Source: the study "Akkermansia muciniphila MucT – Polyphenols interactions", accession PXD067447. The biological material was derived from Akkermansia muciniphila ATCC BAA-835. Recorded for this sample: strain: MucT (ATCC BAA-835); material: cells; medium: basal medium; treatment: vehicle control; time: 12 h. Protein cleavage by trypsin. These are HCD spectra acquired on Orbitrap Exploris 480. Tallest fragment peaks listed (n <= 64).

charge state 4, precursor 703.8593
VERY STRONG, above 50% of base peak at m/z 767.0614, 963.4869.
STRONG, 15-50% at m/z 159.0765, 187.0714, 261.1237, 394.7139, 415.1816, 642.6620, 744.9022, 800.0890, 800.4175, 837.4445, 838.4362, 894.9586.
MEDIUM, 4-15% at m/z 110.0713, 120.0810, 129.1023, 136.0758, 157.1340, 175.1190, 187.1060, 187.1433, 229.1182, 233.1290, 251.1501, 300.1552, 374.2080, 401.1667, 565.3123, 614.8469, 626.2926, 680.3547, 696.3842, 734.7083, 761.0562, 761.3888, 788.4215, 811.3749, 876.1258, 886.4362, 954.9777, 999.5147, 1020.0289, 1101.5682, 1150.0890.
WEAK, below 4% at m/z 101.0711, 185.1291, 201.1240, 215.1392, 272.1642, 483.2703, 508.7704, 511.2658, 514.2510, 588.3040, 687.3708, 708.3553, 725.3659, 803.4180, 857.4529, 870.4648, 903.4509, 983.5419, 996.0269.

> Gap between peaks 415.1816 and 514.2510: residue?
The gap amounts to 99.0694; the matching residue is valine (V) at residue mass 99.0684.

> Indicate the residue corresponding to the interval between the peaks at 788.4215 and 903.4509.
A difference of 115.0294 is observed; it matches aspartate (D), residue mass 115.0269.

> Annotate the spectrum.
- y1 +R, 175.1190
- y6, 687.3708
- y7 +T, 788.4215
- y7++, 394.7139
- y8 +D, 903.4509
- y9++ +I, 508.7704
- y10++ +L, 565.3123
- y11++ +V, 614.8469
- y12++ +Y, 696.3842
- y13++ +P, 744.9022
- y15++ +GQ, 837.4445
- y16++ +D, 894.9586
- y17++ +H, 963.4869
- y17+++, 642.6620
- y18++ +L, 1020.0289
- y18+++, 680.3547
- y19++ +Y, 1101.5682
- y19+++, 734.7083
- y20++ +P, 1150.0890
- y20+++, 767.0614
- y21+++ +V, 800.0890
- y23+++ +ID, 876.1258
- b2 +DA, 187.0714
- b3 +I, 300.1552
- b4 +D, 415.1816
- b5 +V, 514.2510
- y9-NH3, 999.5147
- y14-NH3++, 800.4175
- y17-NH3++, 954.9777
- a2, 159.0765
- a3, 272.1642
- internal-AI-CO, 157.1340
- internal-AI, 185.1291
- internal-ID-CO, 201.1240
- internal-ID, 229.1182
- internal-PY-CO, 233.1290
- internal-LH, 251.1501
- internal-PY, 261.1237
- internal-PYL, 374.2080
- internal-PYLH, 511.2658
- internal-PYLHD, 626.2926
- Q immonium, 101.0711
- H immonium, 110.0713
- Y immonium, 136.0758

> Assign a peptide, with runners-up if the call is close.
DAIDVPYLHDGQPYVLIDTAGMRPR (99%)

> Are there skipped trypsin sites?
Zero missed sites.